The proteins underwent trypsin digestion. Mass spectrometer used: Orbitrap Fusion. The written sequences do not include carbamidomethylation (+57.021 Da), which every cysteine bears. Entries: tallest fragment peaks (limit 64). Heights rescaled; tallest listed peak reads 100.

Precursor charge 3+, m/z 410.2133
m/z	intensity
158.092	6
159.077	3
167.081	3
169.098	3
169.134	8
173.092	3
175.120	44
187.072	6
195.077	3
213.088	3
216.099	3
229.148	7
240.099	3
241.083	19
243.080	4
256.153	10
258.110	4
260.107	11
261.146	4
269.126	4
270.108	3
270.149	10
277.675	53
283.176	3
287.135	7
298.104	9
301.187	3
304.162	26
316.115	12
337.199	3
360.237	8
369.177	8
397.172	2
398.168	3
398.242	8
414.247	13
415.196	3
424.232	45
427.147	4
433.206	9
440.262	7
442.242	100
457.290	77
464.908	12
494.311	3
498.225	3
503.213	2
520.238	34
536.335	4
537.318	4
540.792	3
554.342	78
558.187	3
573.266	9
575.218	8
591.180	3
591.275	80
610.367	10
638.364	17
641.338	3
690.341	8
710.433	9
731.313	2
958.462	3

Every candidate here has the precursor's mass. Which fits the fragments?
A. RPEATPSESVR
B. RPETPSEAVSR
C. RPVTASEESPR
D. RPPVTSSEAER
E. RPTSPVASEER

Answer: E (RPTSPVASEER).

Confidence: 0.99
Fragment matches:
mz,ion
175.120,y1
304.162,y2
433.206,y3
520.238,y4
591.275,y5
690.341,y6
442.242,b4
270.149,b5(2+)
638.364,b6
158.092,y1-17
287.135,y2-17
415.196,y3-18
503.213,y4-17
573.266,y5-18
337.199,b3-18
424.232,b4-18
261.146,b5-18(2+)
414.247,a4
610.367,a6
159.077,int(AS)
Likely interfering peptide: MQEEGVPPGKR/3 at m/z 409.88, with b2 260.107, y3 360.237, y4 457.290, y5 554.342, b5 575.218, y7 710.433